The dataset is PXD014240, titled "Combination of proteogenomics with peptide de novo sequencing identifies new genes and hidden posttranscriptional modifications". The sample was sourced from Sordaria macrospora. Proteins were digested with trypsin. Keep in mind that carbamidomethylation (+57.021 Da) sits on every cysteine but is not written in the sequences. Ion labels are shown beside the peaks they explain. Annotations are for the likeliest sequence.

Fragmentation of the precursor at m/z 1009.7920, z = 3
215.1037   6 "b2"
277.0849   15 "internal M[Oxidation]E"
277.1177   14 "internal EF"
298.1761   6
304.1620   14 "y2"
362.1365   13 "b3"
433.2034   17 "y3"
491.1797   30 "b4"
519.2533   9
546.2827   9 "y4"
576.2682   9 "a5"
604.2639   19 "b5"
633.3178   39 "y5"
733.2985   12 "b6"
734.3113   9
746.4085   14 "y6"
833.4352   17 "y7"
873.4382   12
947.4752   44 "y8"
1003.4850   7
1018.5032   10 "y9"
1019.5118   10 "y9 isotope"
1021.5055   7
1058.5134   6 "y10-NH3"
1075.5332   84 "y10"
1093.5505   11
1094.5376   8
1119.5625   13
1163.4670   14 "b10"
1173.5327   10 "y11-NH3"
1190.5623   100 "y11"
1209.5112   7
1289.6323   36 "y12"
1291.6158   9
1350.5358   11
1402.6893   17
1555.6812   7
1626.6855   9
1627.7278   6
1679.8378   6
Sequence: DVM[Oxidation]ELEDTDVGEFELVDGANSLSLEER (prob. 99%)
PTMs: oxidation on M3 | Chemical formula: C126H199N31O53S | Monoisotopic mass: 3026.3550 Da | Cleavages seen: 17 of 26 | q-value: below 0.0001 | Protein: GTPase-activating protein GYP7 (SMACR_02536, A0A8S8ZRJ4) | Order not shown by the fragments: D1-V2, D7-V10, G11-L15, E26-R27